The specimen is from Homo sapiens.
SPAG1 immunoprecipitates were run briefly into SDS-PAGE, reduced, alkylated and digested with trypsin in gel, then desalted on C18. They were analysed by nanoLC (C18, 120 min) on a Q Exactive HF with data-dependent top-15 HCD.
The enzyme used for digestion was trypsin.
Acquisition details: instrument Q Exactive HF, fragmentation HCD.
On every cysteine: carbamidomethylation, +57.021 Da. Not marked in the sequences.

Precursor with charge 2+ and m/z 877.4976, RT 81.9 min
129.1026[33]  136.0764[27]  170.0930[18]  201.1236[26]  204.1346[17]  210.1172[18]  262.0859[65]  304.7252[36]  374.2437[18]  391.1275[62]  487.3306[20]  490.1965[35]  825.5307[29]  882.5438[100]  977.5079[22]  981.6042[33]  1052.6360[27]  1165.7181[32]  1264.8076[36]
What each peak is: 204.13 = y2, 374.24 = y4, 487.33 = y5, 825.53 = y8, 882.54 = y9, 981.60 = y10, 1052.64 = y11, 1165.72 = y12, 1264.81 = y13, 262.09 = b2, 391.13 = b3, 490.20 = b4, 129.10 = y1-H2O
Possible sequences:
1. NM[Oxidation]EVVLAVGPQLIGIGK: near certain, 99%
Modifications: oxidation on M2; Chemical formula: C78H136N20O23S; Monoisotopic mass: 1752.9808 Da; Mass error: -0.1 ppm; Backbone bonds with an ion: 11 of 16; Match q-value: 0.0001; Observed mass: 1752.981 Da; Stretches of unproven order: N1-M2, P10-L12, G14-I15, G16-K17